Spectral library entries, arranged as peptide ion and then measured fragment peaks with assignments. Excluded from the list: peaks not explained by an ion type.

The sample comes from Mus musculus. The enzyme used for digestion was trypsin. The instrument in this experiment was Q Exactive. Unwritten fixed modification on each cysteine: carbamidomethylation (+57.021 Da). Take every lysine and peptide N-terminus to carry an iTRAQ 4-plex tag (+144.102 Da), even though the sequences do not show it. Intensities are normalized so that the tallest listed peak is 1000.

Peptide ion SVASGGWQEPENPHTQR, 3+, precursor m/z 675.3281
mz=110.071 int=267 <immonium H>
mz=145.108 int=712 <whole tag>
mz=158.092 int=286 <y1-NH3>
mz=159.092 int=681 <immonium W>
mz=175.119 int=1000 <y1>
mz=204.146 int=152 <a1>
mz=232.141 int=451 <b1>
mz=303.177 int=146 <y2>
mz=331.209 int=357 <b2>
mz=402.247 int=595 <b3>
mz=404.226 int=206 <y3>
mz=528.291 int=124 <b5-H2O>
mz=546.299 int=142 <b5>
mz=603.322 int=811 <b6>
mz=638.337 int=481 <y5>
mz=752.375 int=271 <y6>
mz=789.402 int=137 <b7>
mz=847.389 int=263 <y15++>
mz=978.475 int=753 <y8>
mz=1143.565 int=125 <b10>
Confidence: 99%

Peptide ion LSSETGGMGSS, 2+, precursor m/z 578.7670
mz=104.053 int=193 <immonium M>
mz=106.050 int=66 <y1>
mz=145.108 int=385 <whole tag>
mz=175.071 int=108 <y2-H2O>
mz=193.082 int=123 <y2>
mz=232.093 int=177 <y3-H2O>
mz=258.193 int=109 <b1>
mz=345.225 int=65 <b2>
mz=414.247 int=70 <b3-H2O>
mz=432.258 int=97 <b3>
mz=533.307 int=78 <a4>
mz=543.290 int=89 <b4-H2O>
mz=561.301 int=283 <b4>
mz=644.338 int=101 <b5-H2O>
mz=662.348 int=100 <b5>
mz=701.358 int=85 <b6-H2O>
mz=719.369 int=192 <b6>
mz=758.381 int=136 <b7-H2O>
mz=776.391 int=1000 <b7>
Confidence: 99%

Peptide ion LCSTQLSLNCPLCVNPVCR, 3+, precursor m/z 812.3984
mz=133.043 int=263 <immonium C(cam)>
mz=145.108 int=380 <whole tag>
mz=175.119 int=462 <y1>
mz=183.149 int=225 <int PL-CO>
mz=211.144 int=184 <int PL>
mz=228.134 int=140 <int LN>
mz=232.111 int=105 <int CV-CO>
mz=258.192 int=164 <b1>
mz=260.106 int=103 <int CV>
mz=275.081 int=106 <int NC>
mz=318.123 int=191 <y2-NH3>
mz=335.150 int=166 <y2>
mz=371.175 int=301 <int CPL>
mz=374.148 int=114 <int CVN>
mz=418.225 int=226 <b2>
mz=505.255 int=198 <b3>
mz=514.243 int=209 <y4-NH3>
mz=531.271 int=649 <y4>
mz=584.287 int=106 <int PLCVN>
mz=588.293 int=351 <b4-H2O>
mz=606.303 int=205 <b4>
mz=628.287 int=160 <y5-NH3>
mz=645.314 int=528 <y5>
mz=706.367 int=132 <a5>
mz=716.351 int=300 <b5-H2O>
mz=734.362 int=1000 <b5>
mz=744.382 int=342 <y6>
mz=847.447 int=446 <b6>
mz=904.412 int=679 <y7>
mz=916.468 int=499 <b7-H2O>
mz=934.480 int=227 <b7>
mz=1017.498 int=269 <y8>
mz=1029.552 int=122 <b8-H2O>
mz=1114.549 int=993 <y9>
mz=1274.580 int=115 <y10>
Confidence: 99%

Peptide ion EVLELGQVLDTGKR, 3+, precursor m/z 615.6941
mz=101.071 int=62 <immonium Q>
mz=102.055 int=65 <immonium E>
mz=145.108 int=259 <whole tag>
mz=158.093 int=73 <y1-NH3>
mz=175.119 int=550 <y1>
mz=246.157 int=125 <a1>
mz=274.152 int=168 <b1>
mz=303.196 int=183 <y4++>
mz=373.219 int=1000 <b2>
mz=486.304 int=85 <b3>
mz=559.326 int=61 <y9++>
mz=605.385 int=181 <y4>
mz=720.414 int=113 <y5>
mz=728.436 int=76 <b5>
mz=785.457 int=64 <b6>
mz=833.496 int=166 <y6>
mz=913.507 int=65 <b7>
mz=1117.644 int=96 <y9>
Confidence: 99%